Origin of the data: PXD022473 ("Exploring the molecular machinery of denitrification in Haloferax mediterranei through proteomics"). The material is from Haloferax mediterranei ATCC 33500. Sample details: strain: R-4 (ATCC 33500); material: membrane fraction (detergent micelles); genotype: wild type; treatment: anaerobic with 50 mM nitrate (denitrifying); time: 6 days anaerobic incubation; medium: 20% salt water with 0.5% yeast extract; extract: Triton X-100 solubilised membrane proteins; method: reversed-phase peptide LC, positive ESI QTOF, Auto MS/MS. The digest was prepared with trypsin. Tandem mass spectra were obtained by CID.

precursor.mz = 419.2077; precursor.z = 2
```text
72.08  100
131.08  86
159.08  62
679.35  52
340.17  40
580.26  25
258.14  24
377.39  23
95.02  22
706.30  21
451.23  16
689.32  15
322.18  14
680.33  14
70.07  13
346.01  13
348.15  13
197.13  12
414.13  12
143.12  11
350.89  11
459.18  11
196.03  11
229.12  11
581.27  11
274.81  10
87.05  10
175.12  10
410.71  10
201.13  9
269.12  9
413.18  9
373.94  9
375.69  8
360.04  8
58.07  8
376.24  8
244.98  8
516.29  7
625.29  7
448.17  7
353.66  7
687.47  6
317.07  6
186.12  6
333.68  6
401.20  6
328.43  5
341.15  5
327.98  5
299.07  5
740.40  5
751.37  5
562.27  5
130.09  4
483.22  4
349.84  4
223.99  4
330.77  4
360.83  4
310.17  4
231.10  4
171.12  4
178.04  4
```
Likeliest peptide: SAVEEFR, 0.99
Modifications: none
Elemental formula: C36H56N10O13
Error: -2.4 ppm
Bond coverage: 6 of 6
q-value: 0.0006
Protein's organism: Haloferax mediterranei
Fragment matches: 72.08 is immonium V, 131.08 is a2, 159.08 is b2, 175.12 is y1, 229.12 is int(VE), 258.14 is b3, 322.18 is y2, 340.17 is y5^2, 375.69 is y6^2, 451.23 is y3, 562.27 is y4-H2O, 580.26 is y4, 679.35 is y5